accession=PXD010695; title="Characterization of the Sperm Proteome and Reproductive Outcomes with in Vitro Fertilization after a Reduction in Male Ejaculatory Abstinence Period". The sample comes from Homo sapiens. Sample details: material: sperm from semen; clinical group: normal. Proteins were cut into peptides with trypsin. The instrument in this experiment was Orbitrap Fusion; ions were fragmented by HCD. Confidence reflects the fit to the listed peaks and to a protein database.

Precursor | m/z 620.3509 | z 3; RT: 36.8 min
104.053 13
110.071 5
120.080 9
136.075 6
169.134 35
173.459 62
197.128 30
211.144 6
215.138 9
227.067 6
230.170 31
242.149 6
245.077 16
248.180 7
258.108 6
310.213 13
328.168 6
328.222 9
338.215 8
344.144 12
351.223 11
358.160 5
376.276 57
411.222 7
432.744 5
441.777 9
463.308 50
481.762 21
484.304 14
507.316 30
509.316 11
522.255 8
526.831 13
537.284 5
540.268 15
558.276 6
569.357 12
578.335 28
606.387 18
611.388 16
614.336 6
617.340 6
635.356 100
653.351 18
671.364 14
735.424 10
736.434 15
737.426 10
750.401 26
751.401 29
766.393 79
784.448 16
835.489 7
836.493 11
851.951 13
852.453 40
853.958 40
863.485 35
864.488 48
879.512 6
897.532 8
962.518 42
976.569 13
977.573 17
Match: EDVLTLLLPVMGDSK[+229.1629] - 0.99
PTMs: a TMT 6/10/11-plex tag on K15 | Chemical formula: C80[13C]4H144N17[15N]O26S | Error: -0.8 ppm | Matched intensity: 53% | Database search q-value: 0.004 | Protein: 26S proteasome non-ATPase regulatory subunit 2 (PSMD2, Q13200) | Position in protein: 495-509 | Observed mass: 1858.031 Da
Marked peaks:
104.053,immonium M
169.134,int. PV-CO
197.128,int. PV
211.144,int. LP
215.138,int. LT
227.067,b2-H2O
230.170,tag ion
245.077,b2
310.213,int. LPV
328.168,int. PVM
328.222,int. LTL
344.144,b3
376.276,y1
463.308,y2
481.762,y7++
540.268,b5-H2O
558.276,b5
578.335,y3
617.340,y4-H2O
635.356,y4
653.351,b6-H2O
671.364,b6
766.393,y5
784.448,b7
879.512,b8-H2O
897.532,b8
962.518,y7
976.569,b9-H2O